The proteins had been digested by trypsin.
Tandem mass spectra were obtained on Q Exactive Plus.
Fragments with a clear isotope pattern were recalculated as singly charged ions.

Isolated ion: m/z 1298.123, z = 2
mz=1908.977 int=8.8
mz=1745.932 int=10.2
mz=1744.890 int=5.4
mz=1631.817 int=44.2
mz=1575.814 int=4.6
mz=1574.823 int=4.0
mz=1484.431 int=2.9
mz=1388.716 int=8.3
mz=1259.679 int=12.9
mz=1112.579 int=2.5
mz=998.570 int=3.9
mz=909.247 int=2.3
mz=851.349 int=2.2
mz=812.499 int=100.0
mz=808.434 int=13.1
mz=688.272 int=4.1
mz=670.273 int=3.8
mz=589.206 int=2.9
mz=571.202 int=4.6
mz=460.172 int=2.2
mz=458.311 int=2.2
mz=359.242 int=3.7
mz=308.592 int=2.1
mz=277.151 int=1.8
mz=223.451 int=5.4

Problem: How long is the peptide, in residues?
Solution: Its length is 23 residues.

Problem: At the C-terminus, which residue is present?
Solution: The residue is arginine (R).

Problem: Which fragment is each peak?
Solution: y3+ = 359.24 | y4+ = 458.31 | int. NTED = 460.17 | b5-H2O+ = 571.20 | b5+ = 589.21 | b6-H2O+ = 670.27 | b6+ = 688.27 | y8+ = 812.50 | b7+ = 851.35 | y10+ = 998.57 | y12+ = 1259.68 | y13+ = 1388.72 | y14+ = 1574.82 | y14+ M+1 = 1575.81 | y15+ = 1631.82 | y16+ = 1744.89

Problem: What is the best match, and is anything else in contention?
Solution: ENTEDVYLGWEFNADPGTVVALR (prob. 0.99)

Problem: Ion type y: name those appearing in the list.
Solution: y3, y4, y8, y10, y12, y13, y14, y15 and y16.

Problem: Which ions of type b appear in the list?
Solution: b5, b6 and b7.